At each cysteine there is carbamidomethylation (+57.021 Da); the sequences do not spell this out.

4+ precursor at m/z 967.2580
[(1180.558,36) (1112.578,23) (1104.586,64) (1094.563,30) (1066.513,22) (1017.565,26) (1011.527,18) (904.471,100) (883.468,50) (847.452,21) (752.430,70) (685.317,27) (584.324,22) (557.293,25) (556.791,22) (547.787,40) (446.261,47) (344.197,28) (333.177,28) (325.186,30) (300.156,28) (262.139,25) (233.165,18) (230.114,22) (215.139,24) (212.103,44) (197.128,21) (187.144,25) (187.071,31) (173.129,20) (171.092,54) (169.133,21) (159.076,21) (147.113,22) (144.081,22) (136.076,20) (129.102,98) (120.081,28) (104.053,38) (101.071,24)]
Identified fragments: y1 +K 147.113 | y2 +D 262.139 | y3 +A 333.177 | y4 +L 446.261 | y8 847.452 | y9 +G 904.471 | y10 +I 1017.565 | y11 +S 1104.586 | b2 +DA 187.071 | b3 +I 300.156 | b7 752.430 | b8 +M 883.468 | b9 +Q 1011.527 | b10 +T 1112.578 | b10²⁺ 556.791 | y1-H2O 129.102 | b10-H2O 1094.563 | b10-H2O²⁺ 547.787 | a2 159.076 | internal PV-CO 169.133 | internal TL-CO 187.144 | internal PV 197.128 | internal PN 212.103 | internal TL 215.139 | internal QT 230.114 | internal PNL 325.186 | internal PVF 344.197 | Imm-Q 101.071 | Imm-M 104.053 | Imm-F 120.081 | b10²⁺ 13C 557.293
Suggested sequence: DAIKPNLMQTLEGTPVFVHAGPFANISIGNSSILADK 0.90
Molecular formula: C173H277N45O53S
Explained intensity: 82%
Backbone bonds with an ion: 14 of 36
Protein: C-1-tetrahydrofolate synthase, cytoplasmic (NCU03877, V5IKQ3)
Location: 803-839
Taxon: Neurospora crassa

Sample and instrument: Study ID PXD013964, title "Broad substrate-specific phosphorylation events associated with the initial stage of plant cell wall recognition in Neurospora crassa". Origin (species): Neurospora crassa. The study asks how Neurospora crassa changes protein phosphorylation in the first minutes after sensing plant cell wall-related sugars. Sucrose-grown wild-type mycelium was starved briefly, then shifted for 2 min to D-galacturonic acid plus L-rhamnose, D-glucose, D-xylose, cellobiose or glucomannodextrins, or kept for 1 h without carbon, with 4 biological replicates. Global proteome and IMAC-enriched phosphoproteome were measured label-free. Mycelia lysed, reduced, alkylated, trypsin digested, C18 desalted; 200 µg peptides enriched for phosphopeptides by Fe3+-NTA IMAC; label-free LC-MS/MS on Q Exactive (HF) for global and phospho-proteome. Sample details: strain: FGSC 2489; genotype: wild type; medium: Vogel's salts, pre-grown on 2% sucrose; treatment: glucomannodextrins; dose: 2 mM; time: 2 minute. Proteolysis was carried out with trypsin.